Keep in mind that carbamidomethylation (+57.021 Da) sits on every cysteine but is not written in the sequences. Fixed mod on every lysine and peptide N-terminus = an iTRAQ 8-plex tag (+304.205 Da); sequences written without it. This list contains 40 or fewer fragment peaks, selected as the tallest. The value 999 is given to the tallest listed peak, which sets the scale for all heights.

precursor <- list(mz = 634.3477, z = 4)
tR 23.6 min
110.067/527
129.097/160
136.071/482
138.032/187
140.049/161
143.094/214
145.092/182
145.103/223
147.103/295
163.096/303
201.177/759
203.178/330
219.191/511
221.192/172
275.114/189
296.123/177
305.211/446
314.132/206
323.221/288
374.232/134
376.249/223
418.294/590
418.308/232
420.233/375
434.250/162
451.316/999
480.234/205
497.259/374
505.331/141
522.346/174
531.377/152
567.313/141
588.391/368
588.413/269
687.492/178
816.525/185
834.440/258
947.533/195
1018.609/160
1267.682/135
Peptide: IIGVEPTDANAMALSLHHGQR
Match probability: 90%
Next best: n/a
Mods: only the fixed ones
Monoisotopic mass: 2533.3378 Da
Precursor error: +9.4 ppm
Explained intensity: 21%
Bond coverage: 7 of 20
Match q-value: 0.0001
Observed mass: 2533.362 Da
Stretches of unproven order: V4-E5, P6-A13, S15-H17, H18-R21
Annotated peaks: b1 (418.294); y4-NH3 (480.234); y4 (497.259); b2 (531.377); b3 (588.413); b5 (816.525); y7 (834.440); y8 (947.533); p(2+) (1267.682)

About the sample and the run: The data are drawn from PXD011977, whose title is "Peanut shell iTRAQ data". Sample: Arachis hypogaea. Conditions of this sample: run type: fraction series; material: shell; extract: high-pH reversed-phase peptide fraction; itraq channels: mixed treatment conditions. The peptides come from proteins digested with trypsin. The spectra were recorded on TripleTOF 5600.